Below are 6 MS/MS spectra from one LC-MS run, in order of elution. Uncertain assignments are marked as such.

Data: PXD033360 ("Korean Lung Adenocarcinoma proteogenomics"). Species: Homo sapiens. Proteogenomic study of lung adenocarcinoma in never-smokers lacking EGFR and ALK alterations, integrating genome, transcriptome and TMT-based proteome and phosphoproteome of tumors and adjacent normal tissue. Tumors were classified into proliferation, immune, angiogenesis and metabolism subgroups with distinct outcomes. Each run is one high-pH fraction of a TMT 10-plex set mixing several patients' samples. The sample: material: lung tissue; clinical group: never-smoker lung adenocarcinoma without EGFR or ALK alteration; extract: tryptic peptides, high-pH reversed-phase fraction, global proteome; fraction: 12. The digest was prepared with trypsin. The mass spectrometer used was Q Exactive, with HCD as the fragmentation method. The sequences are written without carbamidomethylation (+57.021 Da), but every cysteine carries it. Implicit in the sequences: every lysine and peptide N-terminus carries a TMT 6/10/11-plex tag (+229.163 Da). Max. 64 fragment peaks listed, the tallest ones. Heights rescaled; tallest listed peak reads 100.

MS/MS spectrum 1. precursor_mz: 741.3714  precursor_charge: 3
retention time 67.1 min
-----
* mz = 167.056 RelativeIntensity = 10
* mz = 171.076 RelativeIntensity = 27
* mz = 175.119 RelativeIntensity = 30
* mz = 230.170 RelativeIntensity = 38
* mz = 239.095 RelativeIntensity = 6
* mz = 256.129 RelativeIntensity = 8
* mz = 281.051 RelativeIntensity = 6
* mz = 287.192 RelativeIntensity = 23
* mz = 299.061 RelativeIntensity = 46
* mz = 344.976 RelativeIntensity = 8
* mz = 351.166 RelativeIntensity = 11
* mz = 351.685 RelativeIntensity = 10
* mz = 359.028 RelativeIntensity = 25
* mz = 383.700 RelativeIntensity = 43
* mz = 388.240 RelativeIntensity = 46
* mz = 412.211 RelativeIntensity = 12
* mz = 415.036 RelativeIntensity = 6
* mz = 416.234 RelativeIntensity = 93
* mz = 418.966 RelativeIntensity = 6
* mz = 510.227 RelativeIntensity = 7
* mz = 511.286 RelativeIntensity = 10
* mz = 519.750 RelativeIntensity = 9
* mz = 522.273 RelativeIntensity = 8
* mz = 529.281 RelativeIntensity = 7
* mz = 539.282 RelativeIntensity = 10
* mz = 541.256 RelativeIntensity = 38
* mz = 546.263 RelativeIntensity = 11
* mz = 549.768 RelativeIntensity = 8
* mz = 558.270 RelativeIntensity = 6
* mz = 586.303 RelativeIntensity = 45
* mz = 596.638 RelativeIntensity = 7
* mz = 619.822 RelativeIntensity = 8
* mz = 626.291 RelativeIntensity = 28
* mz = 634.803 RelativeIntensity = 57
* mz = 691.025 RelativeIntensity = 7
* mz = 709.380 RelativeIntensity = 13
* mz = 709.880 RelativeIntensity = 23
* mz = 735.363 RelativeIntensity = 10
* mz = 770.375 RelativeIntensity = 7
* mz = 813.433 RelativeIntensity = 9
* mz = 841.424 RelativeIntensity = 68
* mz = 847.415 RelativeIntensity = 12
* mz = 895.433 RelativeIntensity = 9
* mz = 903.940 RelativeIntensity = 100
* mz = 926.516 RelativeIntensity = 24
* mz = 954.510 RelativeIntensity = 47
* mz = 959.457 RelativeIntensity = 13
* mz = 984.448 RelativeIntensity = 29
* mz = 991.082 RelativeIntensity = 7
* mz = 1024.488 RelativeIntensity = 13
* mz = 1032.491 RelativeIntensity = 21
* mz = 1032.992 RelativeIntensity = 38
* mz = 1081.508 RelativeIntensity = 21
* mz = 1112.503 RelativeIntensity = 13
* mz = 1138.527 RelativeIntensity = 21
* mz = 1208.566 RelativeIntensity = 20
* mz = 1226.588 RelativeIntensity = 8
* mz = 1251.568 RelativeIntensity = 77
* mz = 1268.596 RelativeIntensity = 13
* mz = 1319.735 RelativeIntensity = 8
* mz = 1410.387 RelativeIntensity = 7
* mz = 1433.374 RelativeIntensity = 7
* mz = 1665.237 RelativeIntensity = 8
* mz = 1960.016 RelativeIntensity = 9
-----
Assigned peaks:
m/z 175.12: y1
m/z 546.26: y6
m/z 351.69: y7++
m/z 549.77: y11++
m/z 1268.60: y13
m/z 634.80: y13++
m/z 770.38: y16++
m/z 847.42: y18++
m/z 903.94: y19++
m/z 287.19: b1
m/z 416.23: b2
m/z 529.28: b3
m/z 586.30: b4
m/z 841.42: b7
m/z 954.51: b8
m/z 1024.49: b20++
m/z 984.45: y10-NH3
m/z 1081.51: y11-NH3
m/z 541.26: y11-NH3++
m/z 1138.53: y12-NH3
m/z 1251.57: y13-NH3
m/z 626.29: y13-NH3++
m/z 895.43: y19-NH3++
m/z 959.46: y20-H2O++
m/z 388.24: a2
m/z 813.43: a7
m/z 926.52: a8
m/z 735.36: parent-H2O+++
m/z 171.08: int(P(ox)G)
m/z 256.13: int(GPT)
m/z 539.28: int(P(ox)GPTGL)
m/z 230.17: whole tag
Possible identities:
1. GEP(ox)GPTGLP(ox)GPP(ox)GERGGP(ox)GSR: 75%
Precursor neutral mass: 2221.092 Da

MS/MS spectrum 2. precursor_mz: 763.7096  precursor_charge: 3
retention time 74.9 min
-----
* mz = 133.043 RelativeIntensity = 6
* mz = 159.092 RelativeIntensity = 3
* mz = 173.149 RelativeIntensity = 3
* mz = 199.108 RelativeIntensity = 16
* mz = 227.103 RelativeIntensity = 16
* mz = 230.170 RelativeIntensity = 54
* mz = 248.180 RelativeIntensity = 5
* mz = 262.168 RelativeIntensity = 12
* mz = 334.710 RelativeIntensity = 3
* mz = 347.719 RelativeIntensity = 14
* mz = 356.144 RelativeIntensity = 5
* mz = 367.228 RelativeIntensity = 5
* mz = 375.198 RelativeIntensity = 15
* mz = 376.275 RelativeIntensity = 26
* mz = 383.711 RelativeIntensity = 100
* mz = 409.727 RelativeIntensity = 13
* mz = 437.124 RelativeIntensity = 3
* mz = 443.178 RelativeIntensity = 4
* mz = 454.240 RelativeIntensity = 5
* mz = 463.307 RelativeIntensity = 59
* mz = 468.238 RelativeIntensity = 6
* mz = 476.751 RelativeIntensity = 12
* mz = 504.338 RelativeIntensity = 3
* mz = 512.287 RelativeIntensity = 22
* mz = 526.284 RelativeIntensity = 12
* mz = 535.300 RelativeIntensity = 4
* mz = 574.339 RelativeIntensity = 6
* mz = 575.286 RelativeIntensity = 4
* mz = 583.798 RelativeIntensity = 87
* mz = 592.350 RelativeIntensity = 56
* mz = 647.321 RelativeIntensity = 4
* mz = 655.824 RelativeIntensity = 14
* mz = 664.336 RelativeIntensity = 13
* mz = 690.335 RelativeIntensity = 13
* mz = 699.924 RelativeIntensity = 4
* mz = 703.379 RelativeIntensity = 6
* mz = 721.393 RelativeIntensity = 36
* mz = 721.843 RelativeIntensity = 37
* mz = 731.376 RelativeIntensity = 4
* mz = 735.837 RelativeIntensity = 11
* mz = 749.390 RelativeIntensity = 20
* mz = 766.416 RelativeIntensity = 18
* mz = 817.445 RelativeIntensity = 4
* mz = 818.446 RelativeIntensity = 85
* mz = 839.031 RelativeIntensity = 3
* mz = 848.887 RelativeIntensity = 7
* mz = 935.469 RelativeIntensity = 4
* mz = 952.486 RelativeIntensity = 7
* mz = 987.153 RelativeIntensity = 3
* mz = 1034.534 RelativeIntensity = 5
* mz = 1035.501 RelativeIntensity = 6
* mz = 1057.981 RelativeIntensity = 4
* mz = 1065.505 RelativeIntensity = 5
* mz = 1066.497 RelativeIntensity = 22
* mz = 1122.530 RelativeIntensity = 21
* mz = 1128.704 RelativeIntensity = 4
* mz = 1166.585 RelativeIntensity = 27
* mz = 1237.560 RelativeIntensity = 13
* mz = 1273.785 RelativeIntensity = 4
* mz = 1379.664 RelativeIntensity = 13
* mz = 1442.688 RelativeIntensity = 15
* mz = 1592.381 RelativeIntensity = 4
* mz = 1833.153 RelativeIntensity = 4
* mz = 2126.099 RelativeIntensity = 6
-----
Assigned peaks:
m/z 376.28: y1
m/z 463.31: y2
m/z 592.35: y3
m/z 721.39: y4
m/z 818.45: y5
m/z 409.73: y5++
m/z 1035.50: y7
m/z 1122.53: y8
m/z 1237.56: y9
m/z 367.23: b1
m/z 262.17: b2++
m/z 766.42: b4
m/z 383.71: b4++
m/z 952.49: b5
m/z 476.75: b5++
m/z 526.28: b6++
m/z 1166.59: b7
m/z 583.80: b7++
m/z 655.82: b9++
m/z 735.84: b10++
m/z 848.89: b12++
m/z 574.34: y3-H2O
m/z 703.38: y4-H2O
m/z 749.39: b4-NH3
m/z 375.20: b4-NH3++
m/z 935.47: b5-NH3
m/z 468.24: b5-NH3++
m/z 1034.53: b6-NH3
m/z 575.29: b7-NH3++
m/z 199.11: int(PE-CO)
m/z 227.10: int(PE)
m/z 356.14: int(PEE)
m/z 443.18: int(PEES)
m/z 133.04: imm. C(cam)
m/z 159.09: imm. W
m/z 230.17: whole tag
Possible identities:
1. HRQDWVDSGCPEESK as its M+1 isotope: 99%
Calculated mass: 2287.1057 Da
From protein: Plexin domain-containing protein 2 (PLXDC2, Q6UX71)
Precursor neutral mass: 2288.107 Da (M+1 peak)

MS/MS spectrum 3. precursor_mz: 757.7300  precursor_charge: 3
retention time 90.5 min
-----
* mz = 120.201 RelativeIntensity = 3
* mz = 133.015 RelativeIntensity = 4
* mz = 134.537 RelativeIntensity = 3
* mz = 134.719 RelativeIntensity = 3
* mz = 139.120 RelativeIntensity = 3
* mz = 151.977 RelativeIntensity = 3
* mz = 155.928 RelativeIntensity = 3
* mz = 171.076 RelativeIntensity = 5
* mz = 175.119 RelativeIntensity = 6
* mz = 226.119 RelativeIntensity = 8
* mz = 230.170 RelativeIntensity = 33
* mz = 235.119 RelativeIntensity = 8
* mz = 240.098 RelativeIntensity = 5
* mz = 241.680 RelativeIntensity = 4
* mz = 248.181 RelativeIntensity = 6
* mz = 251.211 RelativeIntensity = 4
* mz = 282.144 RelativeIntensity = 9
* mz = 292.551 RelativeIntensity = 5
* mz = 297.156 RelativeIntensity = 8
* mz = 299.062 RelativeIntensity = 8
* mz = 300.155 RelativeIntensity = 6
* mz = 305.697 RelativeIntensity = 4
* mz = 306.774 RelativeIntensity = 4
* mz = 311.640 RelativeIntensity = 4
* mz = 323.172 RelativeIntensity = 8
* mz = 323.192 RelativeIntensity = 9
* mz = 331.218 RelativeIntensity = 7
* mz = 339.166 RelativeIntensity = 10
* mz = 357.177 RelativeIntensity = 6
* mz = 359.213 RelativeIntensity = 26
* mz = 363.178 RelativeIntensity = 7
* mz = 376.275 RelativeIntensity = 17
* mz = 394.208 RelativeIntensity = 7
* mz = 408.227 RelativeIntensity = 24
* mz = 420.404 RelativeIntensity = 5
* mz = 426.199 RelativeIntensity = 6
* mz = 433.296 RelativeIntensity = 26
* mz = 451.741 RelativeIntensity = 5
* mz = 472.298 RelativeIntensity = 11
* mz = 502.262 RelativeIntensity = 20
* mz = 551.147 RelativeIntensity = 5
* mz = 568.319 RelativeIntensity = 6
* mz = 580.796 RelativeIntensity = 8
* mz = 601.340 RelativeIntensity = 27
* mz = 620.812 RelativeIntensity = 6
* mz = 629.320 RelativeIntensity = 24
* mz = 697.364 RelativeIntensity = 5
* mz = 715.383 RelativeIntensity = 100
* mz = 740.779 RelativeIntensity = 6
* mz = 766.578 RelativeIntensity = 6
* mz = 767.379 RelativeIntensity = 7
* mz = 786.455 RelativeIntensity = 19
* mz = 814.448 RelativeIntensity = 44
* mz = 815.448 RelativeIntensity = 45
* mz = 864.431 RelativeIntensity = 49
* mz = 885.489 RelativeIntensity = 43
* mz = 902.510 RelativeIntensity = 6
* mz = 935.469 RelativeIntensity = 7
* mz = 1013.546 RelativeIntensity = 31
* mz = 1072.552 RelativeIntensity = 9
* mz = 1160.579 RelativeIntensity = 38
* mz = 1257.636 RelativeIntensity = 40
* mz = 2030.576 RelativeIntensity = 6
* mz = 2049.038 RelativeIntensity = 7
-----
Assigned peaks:
m/z 175.12: y1
m/z 502.26: y4
m/z 767.38: y6
m/z 864.43: y7
m/z 935.47: y8
m/z 1160.58: y10
m/z 580.80: y10++
m/z 1257.64: y11
m/z 629.32: y11++
m/z 359.21: b1
m/z 472.30: b2
m/z 601.34: b3
m/z 715.38: b4
m/z 814.45: b5
m/z 885.49: b6
m/z 1013.55: b7
m/z 620.81: y11-NH3++
m/z 331.22: a1
m/z 786.46: a5
m/z 226.12: int(QP)
m/z 235.12: int(PH)
m/z 297.16: int(AQP)
m/z 323.17: int(QPP)
m/z 339.17: int(LEN-H2O)
m/z 357.18: int(LEN)
m/z 363.18: int(PHQ)
m/z 394.21: int(AQPP)
m/z 230.17: whole tag
m/z 815.45: b5 isotope
Possible identities:
1. ELENVAQPPQAPHQPTER as its M+1 isotope: 99%
Calculated mass: 2269.1654 Da
From protein: Supervillin (SVIL, O95425)
Precursor neutral mass: 2270.168 Da (M+1 peak)

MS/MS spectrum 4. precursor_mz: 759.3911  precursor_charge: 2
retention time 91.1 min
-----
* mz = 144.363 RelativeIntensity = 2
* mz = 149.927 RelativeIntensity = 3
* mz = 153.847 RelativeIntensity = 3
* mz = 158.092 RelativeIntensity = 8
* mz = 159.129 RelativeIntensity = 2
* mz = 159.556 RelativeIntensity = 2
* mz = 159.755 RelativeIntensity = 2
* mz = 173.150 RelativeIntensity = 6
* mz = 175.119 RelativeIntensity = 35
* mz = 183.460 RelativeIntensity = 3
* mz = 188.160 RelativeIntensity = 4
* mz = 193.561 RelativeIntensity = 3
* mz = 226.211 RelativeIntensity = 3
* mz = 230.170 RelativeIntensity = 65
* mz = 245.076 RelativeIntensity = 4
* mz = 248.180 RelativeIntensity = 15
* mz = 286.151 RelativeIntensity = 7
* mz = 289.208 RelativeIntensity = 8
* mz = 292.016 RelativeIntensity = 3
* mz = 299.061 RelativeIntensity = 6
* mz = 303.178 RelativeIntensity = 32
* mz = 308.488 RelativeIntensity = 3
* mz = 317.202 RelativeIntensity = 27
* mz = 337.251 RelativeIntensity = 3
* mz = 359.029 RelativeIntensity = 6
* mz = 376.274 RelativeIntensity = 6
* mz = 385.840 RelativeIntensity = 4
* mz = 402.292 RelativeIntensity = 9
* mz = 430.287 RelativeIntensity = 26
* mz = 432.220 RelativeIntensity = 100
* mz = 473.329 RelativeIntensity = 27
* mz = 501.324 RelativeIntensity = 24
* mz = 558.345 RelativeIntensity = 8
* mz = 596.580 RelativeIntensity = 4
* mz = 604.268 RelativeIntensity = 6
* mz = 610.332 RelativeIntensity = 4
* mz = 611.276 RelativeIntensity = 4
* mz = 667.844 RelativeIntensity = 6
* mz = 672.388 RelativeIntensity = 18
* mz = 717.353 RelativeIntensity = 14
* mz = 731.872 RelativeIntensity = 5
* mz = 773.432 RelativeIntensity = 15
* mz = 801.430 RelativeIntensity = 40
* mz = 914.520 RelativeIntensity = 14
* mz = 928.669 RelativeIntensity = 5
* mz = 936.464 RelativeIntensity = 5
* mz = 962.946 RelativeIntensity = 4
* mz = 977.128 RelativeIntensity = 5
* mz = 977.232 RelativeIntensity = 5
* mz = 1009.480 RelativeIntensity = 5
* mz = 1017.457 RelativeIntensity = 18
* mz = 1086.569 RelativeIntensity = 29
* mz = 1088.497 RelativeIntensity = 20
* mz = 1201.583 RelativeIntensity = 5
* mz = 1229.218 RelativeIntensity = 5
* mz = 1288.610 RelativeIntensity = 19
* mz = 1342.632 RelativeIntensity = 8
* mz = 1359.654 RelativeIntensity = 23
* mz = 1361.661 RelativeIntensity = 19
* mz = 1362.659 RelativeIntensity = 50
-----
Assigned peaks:
m/z 175.12: y1
m/z 303.18: y3
m/z 432.22: y4
m/z 604.27: y6
m/z 717.35: y7
m/z 1017.46: y10
m/z 1088.50: y11
m/z 1201.58: y12
m/z 317.20: b1
m/z 430.29: b2
m/z 501.32: b3
m/z 558.35: b4
m/z 672.39: b5
m/z 801.43: b6
m/z 914.52: b7
m/z 1086.57: b9
m/z 158.09: y1-NH3
m/z 286.15: y3-NH3
m/z 289.21: a1
m/z 402.29: a2
m/z 473.33: a3
m/z 773.43: a6
m/z 245.08: int(DE)
m/z 230.17: whole tag
Possible identities:
1. SLAGNELGDEGAR: 99%
Calculated mass: 1516.7684 Da
From protein: Ribonuclease inhibitor (RNH1, P13489)
Precursor neutral mass: 1516.768 Da
Specificity: one end was not made by the enzyme

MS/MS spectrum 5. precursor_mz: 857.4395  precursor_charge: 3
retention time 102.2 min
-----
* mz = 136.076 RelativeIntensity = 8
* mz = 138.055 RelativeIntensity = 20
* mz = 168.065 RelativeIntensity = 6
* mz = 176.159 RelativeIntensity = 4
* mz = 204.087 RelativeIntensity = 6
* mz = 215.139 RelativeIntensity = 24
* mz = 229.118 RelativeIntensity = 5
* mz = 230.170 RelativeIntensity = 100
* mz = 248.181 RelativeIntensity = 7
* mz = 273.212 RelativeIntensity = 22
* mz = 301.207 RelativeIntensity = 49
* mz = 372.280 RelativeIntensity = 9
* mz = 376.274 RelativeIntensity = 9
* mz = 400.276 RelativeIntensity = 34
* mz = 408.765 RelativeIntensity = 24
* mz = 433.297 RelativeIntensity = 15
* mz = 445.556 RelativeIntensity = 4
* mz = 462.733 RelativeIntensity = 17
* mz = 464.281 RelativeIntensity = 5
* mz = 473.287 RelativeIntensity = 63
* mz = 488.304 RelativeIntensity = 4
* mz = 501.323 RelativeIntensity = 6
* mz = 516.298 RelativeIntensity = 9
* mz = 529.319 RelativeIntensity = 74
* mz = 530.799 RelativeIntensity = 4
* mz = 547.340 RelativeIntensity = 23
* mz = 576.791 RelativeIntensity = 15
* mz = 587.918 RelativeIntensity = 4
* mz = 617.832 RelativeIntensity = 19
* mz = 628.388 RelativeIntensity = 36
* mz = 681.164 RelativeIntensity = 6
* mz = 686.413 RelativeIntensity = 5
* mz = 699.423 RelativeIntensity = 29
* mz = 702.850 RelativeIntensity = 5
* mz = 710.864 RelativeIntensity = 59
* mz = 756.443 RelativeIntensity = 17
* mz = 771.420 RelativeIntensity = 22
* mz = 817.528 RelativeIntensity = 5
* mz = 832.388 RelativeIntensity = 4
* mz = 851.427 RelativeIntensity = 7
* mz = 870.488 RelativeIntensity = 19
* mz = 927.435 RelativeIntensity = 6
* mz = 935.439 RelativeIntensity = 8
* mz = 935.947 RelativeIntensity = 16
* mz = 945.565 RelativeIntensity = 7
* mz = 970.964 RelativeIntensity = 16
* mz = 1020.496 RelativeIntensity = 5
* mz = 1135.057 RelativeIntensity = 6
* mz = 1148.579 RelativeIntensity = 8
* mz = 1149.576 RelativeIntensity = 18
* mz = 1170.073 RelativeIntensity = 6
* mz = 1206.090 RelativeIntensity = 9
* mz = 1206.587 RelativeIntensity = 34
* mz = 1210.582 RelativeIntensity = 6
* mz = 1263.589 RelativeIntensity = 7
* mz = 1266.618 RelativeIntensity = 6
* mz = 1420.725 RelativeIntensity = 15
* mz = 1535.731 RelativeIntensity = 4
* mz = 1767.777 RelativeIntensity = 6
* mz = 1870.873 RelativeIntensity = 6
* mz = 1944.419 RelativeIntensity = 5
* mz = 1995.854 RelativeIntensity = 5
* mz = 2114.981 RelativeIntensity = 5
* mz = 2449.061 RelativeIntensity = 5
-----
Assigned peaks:
m/z 376.27: y1
m/z 433.30: y2
m/z 547.34: y3
m/z 408.77: y5++
m/z 945.57: y6
m/z 473.29: y6++
m/z 530.80: y7++
m/z 617.83: y9++
m/z 1420.73: y11
m/z 710.86: y11++
m/z 935.44: y15++
m/z 970.96: y16++
m/z 1020.50: y17++
m/z 301.21: b1
m/z 400.28: b2
m/z 529.32: b3
m/z 628.39: b4
m/z 699.42: b5
m/z 756.44: b6
m/z 870.49: b7
m/z 1148.58: b9
m/z 686.41: y4-NH3
m/z 464.28: y6-H2O++
m/z 273.21: a1
m/z 372.28: a2
m/z 501.32: a3
m/z 229.12: int(VE)
m/z 136.08: imm. Y
m/z 230.17: whole tag
m/z 935.95: y15++ isotope
m/z 1149.58: b9 isotope
Possible identities:
1. AVEVAGNYDGESSDELRNGK as its M+2 isotope: 99%
Calculated mass: 2567.2869 Da
From protein: Serine-protein kinase ATM (ATM, Q13315)
Precursor neutral mass: 2569.297 Da (M+2 peak)

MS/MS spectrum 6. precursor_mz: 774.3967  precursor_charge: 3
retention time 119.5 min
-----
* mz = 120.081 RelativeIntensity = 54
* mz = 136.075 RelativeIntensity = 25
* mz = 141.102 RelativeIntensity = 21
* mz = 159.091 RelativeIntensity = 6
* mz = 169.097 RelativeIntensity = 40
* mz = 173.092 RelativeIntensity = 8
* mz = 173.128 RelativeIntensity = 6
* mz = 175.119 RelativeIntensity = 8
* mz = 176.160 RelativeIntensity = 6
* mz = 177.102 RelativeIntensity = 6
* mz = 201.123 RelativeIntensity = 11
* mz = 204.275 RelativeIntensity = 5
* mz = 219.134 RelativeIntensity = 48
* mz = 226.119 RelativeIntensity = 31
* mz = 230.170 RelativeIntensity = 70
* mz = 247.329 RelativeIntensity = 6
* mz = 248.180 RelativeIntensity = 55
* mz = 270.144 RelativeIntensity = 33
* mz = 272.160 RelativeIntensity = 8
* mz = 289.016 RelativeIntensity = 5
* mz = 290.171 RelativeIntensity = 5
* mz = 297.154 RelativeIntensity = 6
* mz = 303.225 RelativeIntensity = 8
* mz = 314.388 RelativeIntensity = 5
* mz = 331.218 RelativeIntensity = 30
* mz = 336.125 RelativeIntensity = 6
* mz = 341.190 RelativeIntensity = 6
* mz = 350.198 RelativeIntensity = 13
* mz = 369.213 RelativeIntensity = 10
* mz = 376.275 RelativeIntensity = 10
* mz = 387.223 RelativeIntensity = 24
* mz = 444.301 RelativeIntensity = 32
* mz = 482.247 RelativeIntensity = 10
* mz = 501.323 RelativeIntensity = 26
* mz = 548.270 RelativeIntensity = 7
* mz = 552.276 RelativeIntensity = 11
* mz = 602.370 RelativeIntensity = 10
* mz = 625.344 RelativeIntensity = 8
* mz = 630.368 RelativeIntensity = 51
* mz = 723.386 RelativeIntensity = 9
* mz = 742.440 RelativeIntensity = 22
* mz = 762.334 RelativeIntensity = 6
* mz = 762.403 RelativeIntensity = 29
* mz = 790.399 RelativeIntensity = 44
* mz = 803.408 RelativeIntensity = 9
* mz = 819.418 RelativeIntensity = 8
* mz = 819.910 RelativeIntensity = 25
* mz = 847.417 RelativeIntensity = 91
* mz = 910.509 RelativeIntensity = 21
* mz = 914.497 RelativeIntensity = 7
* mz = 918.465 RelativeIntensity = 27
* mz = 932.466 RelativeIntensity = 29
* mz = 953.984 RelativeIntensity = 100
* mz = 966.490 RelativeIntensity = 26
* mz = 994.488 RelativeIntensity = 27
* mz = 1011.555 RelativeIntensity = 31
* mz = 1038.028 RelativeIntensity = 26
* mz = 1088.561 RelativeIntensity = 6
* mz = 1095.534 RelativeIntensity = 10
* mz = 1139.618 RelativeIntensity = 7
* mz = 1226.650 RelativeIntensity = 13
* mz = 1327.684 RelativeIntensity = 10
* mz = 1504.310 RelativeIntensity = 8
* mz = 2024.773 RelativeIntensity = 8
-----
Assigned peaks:
m/z 219.13: y2
m/z 290.17: y3
m/z 387.22: y4
m/z 910.51: y9
m/z 1011.56: y10
m/z 1139.62: y11
m/z 1226.65: y12
m/z 331.22: b1
m/z 444.30: b2
m/z 501.32: b3
m/z 630.37: b4
m/z 790.40: b5
m/z 847.42: b6
m/z 994.49: b7
m/z 1095.53: b8
m/z 819.91: b13++
m/z 932.47: b15++
m/z 201.12: y2-H2O
m/z 272.16: y3-H2O
m/z 369.21: y4-H2O
m/z 303.23: a1
m/z 602.37: a4
m/z 762.40: a5
m/z 819.42: a6
m/z 966.49: a7
m/z 141.10: int(AP-CO)
m/z 169.10: int(AP)
m/z 173.09: int(TA)
m/z 226.12: int(PQ)
m/z 270.14: int(PAT)
m/z 297.15: int(PQA)
m/z 120.08: imm. F
m/z 230.17: whole tag
Possible identities:
1. TLGECGFTSQTARPQAPATV: 99%
Calculated mass: 2320.1684 Da
From protein: Elongin-B (ELOB, Q15370)
Precursor neutral mass: 2320.168 Da
Specificity: one end was not made by the enzyme